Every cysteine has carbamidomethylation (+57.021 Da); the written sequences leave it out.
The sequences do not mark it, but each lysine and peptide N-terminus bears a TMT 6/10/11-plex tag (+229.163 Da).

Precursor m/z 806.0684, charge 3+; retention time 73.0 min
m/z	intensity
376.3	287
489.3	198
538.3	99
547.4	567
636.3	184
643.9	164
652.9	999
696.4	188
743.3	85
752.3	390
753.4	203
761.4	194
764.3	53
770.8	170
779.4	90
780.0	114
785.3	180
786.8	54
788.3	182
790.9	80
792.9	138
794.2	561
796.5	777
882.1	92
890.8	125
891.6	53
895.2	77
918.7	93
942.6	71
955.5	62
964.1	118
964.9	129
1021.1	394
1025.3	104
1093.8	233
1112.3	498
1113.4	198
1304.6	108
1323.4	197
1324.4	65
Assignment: MVGSCCTSPNPTVCFLK
Probability: 99%
Mods: only the fixed ones
Chemical formula: C97[13C]8H172N24[15N]2O30S4
Monoisotopic mass: 2415.1825 Da
Matched intensity: 74%
Bond coverage: 9 of 16
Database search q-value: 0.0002
Protein match: Vitamin D-binding protein (GC, Q3MHN5)
Neutral mass: 2415.183 Da
Order not shown by the fragments: M1-C5, C6-T7, P9-N10, P11-T12
Labelled peaks: 376.3 y1; 489.3 y2; 636.3 y3; 796.5 y4; 895.2 y5; 1093.8 y7; 547.4 y7++; 1304.6 y9; 652.9 y9++; 696.4 y10++; 764.3 b5; 1025.3 b7; 1112.3 b8; 1323.4 b10; 761.4 b12++; 890.8 b14++; 964.9 b15++; 1021.1 b16++; 779.4 y4-NH3; 643.9 y9-H2O++; 752.3 b12-H2O++; 882.1 b14-H2O++; 955.5 b15-H2O++; 1113.4 b8 isotope; 1324.4 b10 isotope

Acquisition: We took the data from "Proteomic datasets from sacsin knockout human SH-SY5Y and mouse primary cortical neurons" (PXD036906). Sample organism: Mus musculus. Proteins were digested with trypsin. Fragmentation was done with CID. Expect fragment mass errors of up to 0.5 m/z.